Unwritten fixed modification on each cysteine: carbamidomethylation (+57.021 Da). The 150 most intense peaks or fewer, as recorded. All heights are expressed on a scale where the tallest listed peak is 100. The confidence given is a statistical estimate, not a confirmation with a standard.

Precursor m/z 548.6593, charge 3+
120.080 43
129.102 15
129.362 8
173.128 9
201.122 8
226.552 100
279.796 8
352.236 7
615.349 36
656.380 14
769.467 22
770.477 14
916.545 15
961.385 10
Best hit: RPVGVFLFLGPTGVGK (90%)
Modifications: none
Monoisotopic mass: 1642.9559 Da
Intensity explained: 51%
Protein match: ATP-dependent Clp protease ATP-binding subunit (CBS1_00650, A0ABX5QPS3)
Protein positions: 543-558
Observed mass: 1642.956 Da
Order taken from the database: R1-F6, G10-K16
Peak identities: {"120.080": "immonium F", "615.349": "y7", "769.467": "b7", "129.102": "y1-H2O", "916.545": "b8", "656.380": "b6", "770.477": "b7 isotope"}

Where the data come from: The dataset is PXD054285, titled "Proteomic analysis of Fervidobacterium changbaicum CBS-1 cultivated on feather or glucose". The sample comes from Fervidobacterium changbaicum. Sample details: strain: CBS-1; genome: CP026721. Enzymatic digestion was performed using trypsin. Tandem mass spectra were obtained on Orbitrap Exploris 480.